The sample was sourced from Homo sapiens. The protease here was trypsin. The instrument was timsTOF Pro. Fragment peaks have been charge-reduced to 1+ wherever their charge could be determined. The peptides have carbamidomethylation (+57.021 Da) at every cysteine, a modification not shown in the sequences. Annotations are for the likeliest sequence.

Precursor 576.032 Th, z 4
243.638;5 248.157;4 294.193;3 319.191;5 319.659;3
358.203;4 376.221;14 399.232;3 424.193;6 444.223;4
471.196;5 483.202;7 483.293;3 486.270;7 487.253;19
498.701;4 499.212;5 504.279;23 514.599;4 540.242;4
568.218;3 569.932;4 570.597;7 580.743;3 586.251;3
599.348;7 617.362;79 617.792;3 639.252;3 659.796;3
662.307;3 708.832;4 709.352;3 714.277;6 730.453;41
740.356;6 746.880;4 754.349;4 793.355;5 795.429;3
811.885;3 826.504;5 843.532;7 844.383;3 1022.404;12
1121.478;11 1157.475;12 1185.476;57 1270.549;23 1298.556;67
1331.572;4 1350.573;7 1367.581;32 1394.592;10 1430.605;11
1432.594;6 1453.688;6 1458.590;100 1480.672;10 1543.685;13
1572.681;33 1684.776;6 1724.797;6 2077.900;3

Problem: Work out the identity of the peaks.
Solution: y2+ = 248.157, y4+ = 376.221, y5+ = 504.279, y6+ = 617.362, y7+ = 730.453, y8+ = 843.532, b4+ = 471.196, b6+ = 714.277, b8++ = 483.202, b9+ = 1022.404, b10+ = 1185.476, b11+ = 1298.556, b12+ = 1458.590, b14+ = 1684.776, y4-H2O+ = 358.203, y5-H2O+ = 486.270, y5-NH3+ = 487.253, y5-H2O++ = 243.638, y6-H2O+ = 599.348, y8-NH3+ = 826.504, b10-CH4SO+ = 1121.478, b12-CH4SO+ = 1394.592, a10+ = 1157.475

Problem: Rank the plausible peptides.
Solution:
  VSM[Oxidation]HQDNHGYICLLIQGATK | 98%

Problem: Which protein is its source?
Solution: Palladin (PALLD, Q8WX93), residues 1281 to 1300.